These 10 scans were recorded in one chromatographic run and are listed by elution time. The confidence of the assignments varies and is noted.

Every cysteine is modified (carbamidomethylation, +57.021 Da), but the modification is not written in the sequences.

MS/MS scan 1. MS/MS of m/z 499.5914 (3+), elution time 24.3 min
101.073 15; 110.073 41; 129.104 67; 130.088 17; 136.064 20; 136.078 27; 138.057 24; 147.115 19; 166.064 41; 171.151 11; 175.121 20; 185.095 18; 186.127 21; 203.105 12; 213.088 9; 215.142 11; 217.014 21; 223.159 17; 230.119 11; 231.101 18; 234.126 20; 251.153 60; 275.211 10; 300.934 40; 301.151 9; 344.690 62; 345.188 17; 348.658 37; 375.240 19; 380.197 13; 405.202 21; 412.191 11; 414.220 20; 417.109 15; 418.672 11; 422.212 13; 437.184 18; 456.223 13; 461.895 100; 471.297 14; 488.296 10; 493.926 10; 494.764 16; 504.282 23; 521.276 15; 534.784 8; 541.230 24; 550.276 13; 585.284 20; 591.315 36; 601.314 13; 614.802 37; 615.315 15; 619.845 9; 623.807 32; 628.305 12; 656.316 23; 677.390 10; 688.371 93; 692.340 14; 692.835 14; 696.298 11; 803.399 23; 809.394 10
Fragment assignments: {"y1 +R": 175.121, "y3 +IS": 375.240, "y4 +E": 504.282, "y5 +S": 591.315, "y6 +P": 688.371, "y6++": 344.690, "y7 +D": 803.399, "y9++ +GK": 494.764, "y11++ +EE": 623.807, "y12++ +H": 692.340, "y12+++": 461.895, "b2 +IH": 251.153, "b3 +E": 380.197, "b7": 809.394, "b7++": 405.202, "y10-H2O++": 550.276, "y11-H2O++": 614.802, "a2": 223.159, "Imm-H": 110.073}
Top candidate: IHEEGKDPSEISR
Chance of being right: 0.99

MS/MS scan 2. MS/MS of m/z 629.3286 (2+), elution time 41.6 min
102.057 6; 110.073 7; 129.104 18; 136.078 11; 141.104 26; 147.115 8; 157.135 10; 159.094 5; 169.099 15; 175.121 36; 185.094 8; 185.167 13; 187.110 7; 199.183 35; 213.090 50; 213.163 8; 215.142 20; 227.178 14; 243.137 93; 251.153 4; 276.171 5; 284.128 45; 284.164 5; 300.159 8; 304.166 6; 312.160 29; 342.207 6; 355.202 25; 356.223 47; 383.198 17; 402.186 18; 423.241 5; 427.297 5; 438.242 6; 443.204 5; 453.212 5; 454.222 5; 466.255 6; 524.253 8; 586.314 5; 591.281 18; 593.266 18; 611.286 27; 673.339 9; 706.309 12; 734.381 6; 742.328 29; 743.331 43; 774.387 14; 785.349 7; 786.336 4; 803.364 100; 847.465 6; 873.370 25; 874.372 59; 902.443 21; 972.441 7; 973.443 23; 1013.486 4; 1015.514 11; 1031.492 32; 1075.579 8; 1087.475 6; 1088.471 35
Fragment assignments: nothing assigned
Top candidate: no peptide assigned

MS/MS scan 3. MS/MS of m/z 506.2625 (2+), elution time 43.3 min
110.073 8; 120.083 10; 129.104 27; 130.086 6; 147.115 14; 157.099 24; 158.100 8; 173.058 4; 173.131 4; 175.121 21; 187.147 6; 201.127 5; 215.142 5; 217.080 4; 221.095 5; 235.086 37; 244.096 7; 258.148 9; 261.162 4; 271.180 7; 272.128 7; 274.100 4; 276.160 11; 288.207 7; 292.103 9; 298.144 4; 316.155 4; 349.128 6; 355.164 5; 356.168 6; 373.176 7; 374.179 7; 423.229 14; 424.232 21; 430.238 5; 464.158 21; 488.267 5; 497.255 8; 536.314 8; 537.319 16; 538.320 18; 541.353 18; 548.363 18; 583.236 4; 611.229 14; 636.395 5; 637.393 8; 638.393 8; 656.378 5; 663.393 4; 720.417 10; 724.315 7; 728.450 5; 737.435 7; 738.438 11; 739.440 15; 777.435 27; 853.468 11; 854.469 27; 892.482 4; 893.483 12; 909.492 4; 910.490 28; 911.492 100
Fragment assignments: {"y1 +R": 175.121, "y2 +L": 288.207, "y4 +FI": 548.363, "y5 +D": 663.393, "y6 +G": 720.417, "y7 +G": 777.435, "b2 +HN[Ammonia-loss]": 235.086, "b4 +GG": 349.128, "b5 +D": 464.158, "b6 +F": 611.229, "b7 +I": 724.315, "y2-NH3": 271.180, "b3-H2O": 274.100, "a6": 583.236, "prec-H2O++": 497.255, "Imm-H": 110.073, "Imm-F": 120.083}
Top candidate: HN[Ammonia-loss]GGDFILR
Chance of being right: 0.75

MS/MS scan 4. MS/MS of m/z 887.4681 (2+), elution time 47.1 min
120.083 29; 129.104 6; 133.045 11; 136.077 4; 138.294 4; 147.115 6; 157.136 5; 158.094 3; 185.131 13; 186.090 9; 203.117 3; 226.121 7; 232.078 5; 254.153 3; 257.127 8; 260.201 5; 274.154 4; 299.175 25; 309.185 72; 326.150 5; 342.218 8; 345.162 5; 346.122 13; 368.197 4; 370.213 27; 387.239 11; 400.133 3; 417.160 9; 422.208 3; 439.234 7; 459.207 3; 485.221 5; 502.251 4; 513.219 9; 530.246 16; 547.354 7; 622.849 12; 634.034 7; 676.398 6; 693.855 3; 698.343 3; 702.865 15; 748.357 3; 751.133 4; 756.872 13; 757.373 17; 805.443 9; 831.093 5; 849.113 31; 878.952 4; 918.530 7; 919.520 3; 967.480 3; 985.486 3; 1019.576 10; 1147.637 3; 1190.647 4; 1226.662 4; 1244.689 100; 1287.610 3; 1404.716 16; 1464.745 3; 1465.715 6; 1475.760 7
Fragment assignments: {"y1 +K": 147.115, "y2 +L": 260.201, "b9++": 502.251, "b14++": 757.373, "y1-H2O": 129.104, "Imm-F": 120.083}
Top candidate: IFPKGDESEPNELGLK selected as M+1
Chance of being right: 0.55

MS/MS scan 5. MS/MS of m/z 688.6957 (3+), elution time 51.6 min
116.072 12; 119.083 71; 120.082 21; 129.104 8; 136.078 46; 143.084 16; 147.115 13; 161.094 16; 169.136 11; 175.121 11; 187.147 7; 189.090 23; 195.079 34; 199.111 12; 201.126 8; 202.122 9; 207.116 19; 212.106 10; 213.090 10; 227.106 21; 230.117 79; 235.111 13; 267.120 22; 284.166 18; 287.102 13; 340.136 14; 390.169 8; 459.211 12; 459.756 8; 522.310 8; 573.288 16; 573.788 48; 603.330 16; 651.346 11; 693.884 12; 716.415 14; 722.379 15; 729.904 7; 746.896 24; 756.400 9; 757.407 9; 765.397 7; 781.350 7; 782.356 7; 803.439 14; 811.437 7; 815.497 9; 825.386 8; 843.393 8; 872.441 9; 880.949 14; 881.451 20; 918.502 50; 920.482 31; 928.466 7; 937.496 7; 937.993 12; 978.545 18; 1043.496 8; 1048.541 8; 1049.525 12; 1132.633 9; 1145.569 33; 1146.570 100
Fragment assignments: {"y1 +R": 175.121, "y5": 651.346, "y6 +A": 722.379, "y8 +PV": 918.502, "y8++": 459.756, "y10 +TI": 1132.633, "y16++": 880.949, "y17++ +I": 937.496, "b2 +ST": 189.090, "y7-H2O": 803.439, "y16-NH3++": 872.441, "b3-H2O": 284.166, "a2": 161.094, "y16++ iso1": 881.451, "y17++ iso1": 937.993}
Top candidate: STISSTDTHTIPVAMIMTR selected as M+2
Chance of being right: 0.90

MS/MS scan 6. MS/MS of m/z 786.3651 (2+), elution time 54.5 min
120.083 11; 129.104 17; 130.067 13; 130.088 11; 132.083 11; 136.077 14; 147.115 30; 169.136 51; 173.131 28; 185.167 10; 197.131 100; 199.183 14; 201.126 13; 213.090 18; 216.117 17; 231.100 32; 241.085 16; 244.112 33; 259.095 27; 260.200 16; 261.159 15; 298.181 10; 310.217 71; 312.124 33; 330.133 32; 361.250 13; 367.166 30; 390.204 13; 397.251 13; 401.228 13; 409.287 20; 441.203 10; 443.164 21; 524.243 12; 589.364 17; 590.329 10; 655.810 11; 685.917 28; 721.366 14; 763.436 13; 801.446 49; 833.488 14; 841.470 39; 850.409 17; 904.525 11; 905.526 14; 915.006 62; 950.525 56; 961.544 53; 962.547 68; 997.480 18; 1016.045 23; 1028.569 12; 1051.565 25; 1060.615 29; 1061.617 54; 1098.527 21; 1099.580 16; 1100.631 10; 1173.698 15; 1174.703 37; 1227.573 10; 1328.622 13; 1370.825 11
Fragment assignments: {"y1 +K": 147.115, "y3 +GG": 261.159, "y4 +E": 390.204, "y6 +TV": 590.329, "y7 +M": 721.366, "y8 +E": 850.409, "y9 +F": 997.480, "y10 +T": 1098.527, "y11 +E": 1227.573, "y12 +T": 1328.622, "b2 +GW": 244.112, "y1-H2O": 129.104, "y1-NH3": 130.088, "y12-H2O++": 655.810, "a2": 216.117, "Imm-F": 120.083}
Top candidate: GWTETFEMTVEGGK
Chance of being right: 0.90

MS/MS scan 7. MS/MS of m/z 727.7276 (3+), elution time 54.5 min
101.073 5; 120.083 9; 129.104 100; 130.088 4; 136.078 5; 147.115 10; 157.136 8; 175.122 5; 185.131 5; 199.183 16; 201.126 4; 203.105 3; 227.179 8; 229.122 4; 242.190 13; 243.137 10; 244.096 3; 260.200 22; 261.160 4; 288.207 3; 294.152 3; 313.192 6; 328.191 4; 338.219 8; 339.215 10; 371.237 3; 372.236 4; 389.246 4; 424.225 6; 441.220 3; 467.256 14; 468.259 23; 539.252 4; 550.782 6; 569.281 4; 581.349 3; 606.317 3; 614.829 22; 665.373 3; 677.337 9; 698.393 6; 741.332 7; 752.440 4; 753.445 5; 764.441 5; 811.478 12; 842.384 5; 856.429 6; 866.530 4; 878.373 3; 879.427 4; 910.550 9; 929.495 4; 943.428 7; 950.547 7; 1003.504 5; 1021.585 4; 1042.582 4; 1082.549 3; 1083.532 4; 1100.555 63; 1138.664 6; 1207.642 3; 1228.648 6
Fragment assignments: {"y1 +K": 147.115, "y2 +M[Oxidation]": 294.152, "y3 +F": 441.220, "y5 +GA": 569.281, "y7 +GD": 741.332, "y8 +T": 842.384, "y9 +T": 943.428, "b2 +KI": 242.190, "b8": 698.393, "b9 +I": 811.478, "b10 +V": 910.550, "b12 +LD": 1138.664, "y1-H2O": 129.104, "y1-NH3": 130.088, "y7-CH4SO": 677.337, "y9-CH4SO": 879.427, "Imm-F": 120.083}
Top candidate: KIAAGADAIVLDVTTGDGAFM[Oxidation]K selected as M+1
Chance of being right: 0.99

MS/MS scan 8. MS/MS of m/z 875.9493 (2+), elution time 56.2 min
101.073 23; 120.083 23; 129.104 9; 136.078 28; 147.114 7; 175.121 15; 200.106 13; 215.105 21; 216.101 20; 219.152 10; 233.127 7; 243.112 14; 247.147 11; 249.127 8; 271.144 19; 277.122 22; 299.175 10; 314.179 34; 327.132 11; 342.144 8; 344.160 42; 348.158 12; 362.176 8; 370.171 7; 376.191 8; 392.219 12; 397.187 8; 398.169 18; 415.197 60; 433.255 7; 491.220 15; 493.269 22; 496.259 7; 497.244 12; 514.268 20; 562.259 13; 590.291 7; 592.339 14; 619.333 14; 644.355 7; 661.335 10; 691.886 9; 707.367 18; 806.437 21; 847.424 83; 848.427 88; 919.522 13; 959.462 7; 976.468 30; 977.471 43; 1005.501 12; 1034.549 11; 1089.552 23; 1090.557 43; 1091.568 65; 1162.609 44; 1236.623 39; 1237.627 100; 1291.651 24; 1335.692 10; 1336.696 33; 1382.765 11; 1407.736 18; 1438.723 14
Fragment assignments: {"y1 +R": 175.121, "y5": 619.333, "y7 +PM": 847.424, "y8 +E": 976.468, "y9 +L": 1089.552, "y10 +F": 1236.623, "y11 +V": 1335.692, "b2 +TN": 216.101, "b3 +Q": 344.160, "b4 +A": 415.197, "b5 +V": 514.268, "b6 +F": 661.335, "b3-NH3": 327.132, "b4-H2O": 397.187, "b4-NH3": 398.169, "b5-H2O": 496.259, "b5-NH3": 497.244, "int. QAV": 299.175, "int. AFE": 348.158, "Imm-Q": 101.073, "Imm-F": 120.083, "y7 iso1": 848.427, "y8 iso1": 977.471, "y9 iso1": 1090.557, "y10 iso1": 1237.627, "y11 iso1": 1336.696}
Top candidate: TNQAVFLEPMPAFER selected as M+1
Chance of being right: 0.99

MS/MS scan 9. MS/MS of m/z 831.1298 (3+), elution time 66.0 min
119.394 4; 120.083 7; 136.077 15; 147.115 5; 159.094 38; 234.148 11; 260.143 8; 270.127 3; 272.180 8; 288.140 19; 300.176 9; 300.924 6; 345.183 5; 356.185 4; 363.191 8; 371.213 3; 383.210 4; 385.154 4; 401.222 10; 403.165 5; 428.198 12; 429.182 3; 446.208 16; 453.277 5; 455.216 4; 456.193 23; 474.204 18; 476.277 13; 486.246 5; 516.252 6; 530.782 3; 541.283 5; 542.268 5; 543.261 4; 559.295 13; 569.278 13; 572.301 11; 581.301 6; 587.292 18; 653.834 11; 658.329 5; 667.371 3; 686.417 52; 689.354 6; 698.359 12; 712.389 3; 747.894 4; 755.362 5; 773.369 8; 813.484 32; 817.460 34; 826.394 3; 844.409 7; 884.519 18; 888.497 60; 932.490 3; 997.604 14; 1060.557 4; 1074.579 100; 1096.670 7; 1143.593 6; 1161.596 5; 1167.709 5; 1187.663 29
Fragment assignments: {"y1 +K": 147.115, "y7": 813.484, "y8 +A": 884.519, "y9 +L": 997.604, "y10 +V": 1096.670, "y11 +A": 1167.709, "b8": 932.490, "b10 +GA": 1060.557, "b10++": 530.782, "b11 +T": 1161.596, "b11++": 581.301, "b13++ +YA": 698.359, "b14++ +V": 747.894, "b11-H2O": 1143.593, "b11-H2O++": 572.301, "b12-H2O++": 653.834, "b13-H2O++": 689.354, "int. PELD": 455.216, "int. PELDLV": 667.371, "Imm-F": 120.083, "Imm-Y": 136.077}
Top candidate: TTRPDTLFGATYAVLAPELDLVK
Chance of being right: 0.90

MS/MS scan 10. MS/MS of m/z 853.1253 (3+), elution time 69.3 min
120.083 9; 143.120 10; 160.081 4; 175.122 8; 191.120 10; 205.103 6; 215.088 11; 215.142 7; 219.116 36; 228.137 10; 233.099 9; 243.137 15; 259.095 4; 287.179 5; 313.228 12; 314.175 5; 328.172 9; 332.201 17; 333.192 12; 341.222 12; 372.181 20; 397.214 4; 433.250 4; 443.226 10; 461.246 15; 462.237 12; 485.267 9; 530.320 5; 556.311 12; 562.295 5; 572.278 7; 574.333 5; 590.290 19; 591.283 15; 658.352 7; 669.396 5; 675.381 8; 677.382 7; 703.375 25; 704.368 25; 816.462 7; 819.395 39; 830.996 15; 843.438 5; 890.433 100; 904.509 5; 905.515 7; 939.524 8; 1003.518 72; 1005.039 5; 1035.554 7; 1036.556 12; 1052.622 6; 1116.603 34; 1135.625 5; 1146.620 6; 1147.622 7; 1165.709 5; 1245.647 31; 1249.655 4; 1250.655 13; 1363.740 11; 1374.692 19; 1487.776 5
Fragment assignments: {"y9": 1052.622, "y10 +I": 1165.709, "y15++": 830.996, "y17++ +GC": 939.524, "y18++ +M": 1005.039, "b2 +MT": 233.099, "y3-H2O": 313.228, "b2-H2O": 215.088, "b3-H2O": 328.172, "a2": 205.103}
Top candidate: MTLTTMGCPLADVITEHIIQALK selected as M+1
Chance of being right: 0.90

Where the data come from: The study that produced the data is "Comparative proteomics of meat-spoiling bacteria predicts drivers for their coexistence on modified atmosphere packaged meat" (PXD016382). Sample conditions: material: bacterial cells; medium: meat simulation medium; time: exponential growth phase. Enzyme: trypsin. Recorded with HCD fragmentation (instrument: Q Exactive HF-X).